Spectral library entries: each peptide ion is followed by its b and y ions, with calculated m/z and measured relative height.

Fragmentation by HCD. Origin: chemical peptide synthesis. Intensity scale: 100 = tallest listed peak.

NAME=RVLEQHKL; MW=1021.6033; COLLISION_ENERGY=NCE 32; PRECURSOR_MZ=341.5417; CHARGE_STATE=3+
m/z | Abundance | label
:-: | :-: | :-:
132.102 | 5 | y1
199.132 | 5 | y3 2+
256.177 | 100 | b2
260.197 | 23 | y2
369.261 | 60 | b3
382.214 | 2 | b6 2+
397.256 | 14 | y3
446.262 | 2 | b7 2+
498.303 | 33 | b4
626.362 | 17 | b5
654.357 | 3 | y5
763.421 | 3 | b6
$$$$

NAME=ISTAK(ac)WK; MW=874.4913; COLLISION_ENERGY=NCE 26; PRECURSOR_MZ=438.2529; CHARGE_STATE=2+
m/z | Abundance | label
:-: | :-: | :-:
147.113 | 2 | y1
201.123 | 22 | b2
333.192 | 14 | y2
338.195 | 4 | y5 2+
503.298 | 15 | y3
574.335 | 20 | y4
675.382 | 73 | y5
762.414 | 100 | y6
$$$$

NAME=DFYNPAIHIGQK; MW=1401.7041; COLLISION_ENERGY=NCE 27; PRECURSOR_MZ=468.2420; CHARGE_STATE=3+
m/z | Abundance | label
:-: | :-: | :-:
147.113 | 3 | y1
263.103 | 19 | b2
291.672 | 2 | y5 2+
332.193 | 6 | y3
348.214 | 2 | y6 2+
383.732 | 4 | y7 2+
426.166 | 2 | b3
432.259 | 100 | y8 2+
445.277 | 7 | y4
489.280 | 25 | y9 2+
570.812 | 19 | y10 2+
582.336 | 15 | y5
695.420 | 15 | y6
766.457 | 9 | y7
863.510 | 44 | y8
977.553 | 1 | y9
$$$$

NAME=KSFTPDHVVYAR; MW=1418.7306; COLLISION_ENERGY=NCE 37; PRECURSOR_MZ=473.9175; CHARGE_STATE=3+
m/z | Abundance | label
:-: | :-: | :-:
175.119 | 25 | y1
216.134 | 3 | b2
246.156 | 6 | y2
363.203 | 2 | b3
372.711 | 33 | y6 2+
407.198 | 7 | b7 2+
409.219 | 30 | y3
430.225 | 8 | y7 2+
456.732 | 1 | b8 2+
464.250 | 4 | b4
478.751 | 27 | y8 2+
508.288 | 100 | y4
529.275 | 12 | y9 2+
607.356 | 61 | y5
646.325 | 2 | y11 2+
676.330 | 22 | b6
744.415 | 39 | y6
813.389 | 6 | b7
859.442 | 15 | y7
956.495 | 46 | y8
1057.542 | 5 | y9
$$$$

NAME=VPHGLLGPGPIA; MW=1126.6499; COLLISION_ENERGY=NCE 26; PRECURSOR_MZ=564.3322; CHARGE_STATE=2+
m/z | Abundance | label
:-: | :-: | :-:
197.128 | 14 | b2
203.139 | 1 | y2
300.192 | 21 | y3
334.187 | 2 | b3
357.213 | 5 | y4
414.740 | 26 | b9 2+
454.266 | 19 | y5
463.266 | 39 | b10 2+
504.293 | 7 | b5
511.287 | 15 | y6
519.808 | 18 | b11 2+
617.377 | 20 | b6
624.372 | 4 | y7
674.398 | 23 | b7
771.451 | 5 | b8
828.473 | 100 | b9
931.536 | 5 | y10
1038.609 | 2 | b11
$$$$

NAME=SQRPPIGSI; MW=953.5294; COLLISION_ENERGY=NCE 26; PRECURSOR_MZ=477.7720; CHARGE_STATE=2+
m/z | Abundance | label
:-: | :-: | :-:
132.102 | 61 | y1
216.098 | 29 | b2
219.134 | 53 | y2
235.130 | 1 | b4 2+
276.155 | 27 | y3
283.656 | 8 | b5 2+
340.198 | 9 | b6 2+
368.709 | 11 | b7 2+
372.199 | 63 | b3
412.225 | 59 | b8 2+
434.256 | 3 | y8 2+
486.292 | 4 | y5
583.345 | 55 | y6
679.389 | 100 | b6
736.410 | 68 | b7
739.446 | 56 | y7
823.442 | 66 | b8
$$$$

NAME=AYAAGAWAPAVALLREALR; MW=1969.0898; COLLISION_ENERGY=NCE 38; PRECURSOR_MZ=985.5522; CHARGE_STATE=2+
m/z | Abundance | label
:-: | :-: | :-:
175.119 | 100 | y1
235.108 | 99 | b2
288.203 | 9 | y2
306.145 | 91 | b3
359.240 | 47 | y3
377.182 | 10 | b4
434.203 | 44 | b5
488.283 | 22 | y4
505.241 | 59 | b6
604.877 | 69 | y11 2+
640.396 | 28 | y12 2+
644.384 | 7 | y5
691.320 | 34 | b7
733.436 | 29 | y13 2+
757.468 | 3 | y6
762.357 | 31 | b8
768.954 | 18 | y14 2+
797.465 | 25 | y15 2+
832.983 | 31 | y16 2+
868.502 | 31 | y17 2+
941.589 | 13 | y8
950.034 | 9 | y18 2+
1040.657 | 3 | y9
1208.747 | 82 | y11
1279.784 | 28 | y12
1465.864 | 21 | y13
1482.822 | 3 | b15
1593.922 | 7 | y15
1611.864 | 3 | b16
1795.985 | 6 | b18
$$$$

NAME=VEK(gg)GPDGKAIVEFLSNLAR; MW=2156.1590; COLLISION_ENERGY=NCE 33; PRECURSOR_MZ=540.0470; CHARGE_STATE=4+
m/z | Abundance | label
:-: | :-: | :-:
175.119 | 6 | y1
229.118 | 11 | b2
246.156 | 10 | y2
280.661 | 2 | y5 2+
337.203 | 2 | y6 2+
359.240 | 10 | y3
446.574 | 1 | b12 3+
471.256 | 10 | b3
473.283 | 24 | y4
498.759 | 4 | b9 2+
528.278 | 3 | b4
555.301 | 11 | b10 2+
560.315 | 100 | y5
604.835 | 7 | b11 2+
669.357 | 21 | b12 2+
673.399 | 21 | y6
740.357 | 3 | b6
742.891 | 13 | b13 2+
820.468 | 6 | y7
925.474 | 1 | b8
949.510 | 1 | y8
996.511 | 3 | b9
1109.595 | 6 | b10
1208.663 | 2 | b11
1337.706 | 2 | b12
$$$$

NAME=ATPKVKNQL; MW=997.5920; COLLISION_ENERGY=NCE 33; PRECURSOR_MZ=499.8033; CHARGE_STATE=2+
m/z | Abundance | label
:-: | :-: | :-:
132.102 | 2 | y1
173.092 | 20 | b2
260.160 | 3 | y2
365.235 | 5 | y6 2+
374.203 | 5 | y3
413.761 | 100 | y7 2+
434.256 | 8 | b8 2+
464.285 | 6 | y8 2+
497.308 | 2 | b5
502.298 | 13 | y4
601.367 | 26 | y5
729.462 | 15 | y6
739.446 | 2 | b7
826.515 | 35 | y7
$$$$

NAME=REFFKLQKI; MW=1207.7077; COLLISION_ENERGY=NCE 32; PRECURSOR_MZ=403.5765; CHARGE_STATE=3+
m/z | Abundance | label
:-: | :-: | :-:
132.102 | 32 | y1
251.173 | 4 | y4 2+
260.197 | 50 | y2
286.151 | 58 | b2
388.255 | 19 | y3
411.237 | 23 | b6 2+
433.219 | 93 | b3
475.266 | 8 | b7 2+
501.340 | 13 | y4
539.314 | 15 | b8 2+
580.288 | 100 | b4
629.434 | 10 | y5
708.383 | 67 | b5
821.467 | 18 | b6
949.525 | 16 | b7
$$$$

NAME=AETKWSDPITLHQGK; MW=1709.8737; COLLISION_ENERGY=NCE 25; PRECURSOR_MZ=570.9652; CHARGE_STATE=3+
m/z | Abundance | label
:-: | :-: | :-:
201.087 | 12 | b2
204.134 | 2 | y2
291.672 | 3 | y5 2+
302.135 | 2 | b3
332.193 | 6 | y3
342.195 | 14 | y6 2+
409.688 | 4 | b7 2+
430.230 | 3 | b4
447.264 | 100 | y8 2+
458.214 | 33 | b8 2+
469.252 | 17 | y4
514.756 | 5 | b9 2+
548.293 | 4 | y10 2+
565.280 | 27 | b10 2+
582.336 | 16 | y5
616.309 | 3 | b5
641.333 | 13 | y11 2+
683.383 | 85 | y6
690.351 | 8 | b12 2+
703.341 | 3 | b6
705.380 | 6 | y12 2+
754.381 | 3 | b13 2+
755.904 | 19 | y13 2+
782.891 | 1 | b14 2+
796.468 | 6 | y7
818.368 | 67 | b7
893.520 | 7 | y8
915.421 | 15 | b8
1028.505 | 6 | b9
1129.552 | 2 | b10
$$$$

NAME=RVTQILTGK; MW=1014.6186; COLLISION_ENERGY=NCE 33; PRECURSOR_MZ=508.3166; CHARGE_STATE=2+
m/z | Abundance | label
:-: | :-: | :-:
147.113 | 41 | y1
204.134 | 88 | y2
243.145 | 6 | b4 2+
256.177 | 3 | b2
299.687 | 7 | b5 2+
305.182 | 80 | y3
356.229 | 4 | b6 2+
357.224 | 4 | b3
406.753 | 17 | b7 2+
418.266 | 20 | y4
435.264 | 1 | b8 2+
485.283 | 67 | b4
531.350 | 4 | y5
598.367 | 100 | b5
711.451 | 73 | b6
760.456 | 3 | y7
812.499 | 34 | b7
859.525 | 2 | y8
869.520 | 23 | b8
$$$$

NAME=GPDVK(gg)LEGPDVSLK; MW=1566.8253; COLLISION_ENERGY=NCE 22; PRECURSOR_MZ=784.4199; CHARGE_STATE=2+
m/z | Abundance | label
:-: | :-: | :-:
147.113 | 20 | y1
260.197 | 9 | y2
270.108 | 19 | b3
347.229 | 43 | y3
369.177 | 30 | b4
446.297 | 17 | y4
600.335 | 14 | y10 2+
611.315 | 66 | b5
649.869 | 36 | y11 2+
658.377 | 23 | y6
707.383 | 12 | y12 2+
715.398 | 96 | y7
724.399 | 60 | b6
755.909 | 28 | y13 2+
844.441 | 66 | y8
853.441 | 76 | b7
910.463 | 17 | b8
957.525 | 100 | y9
1122.543 | 19 | b10
1199.663 | 55 | y10
1221.611 | 27 | b11
1308.643 | 11 | b12
1421.727 | 10 | b13
$$$$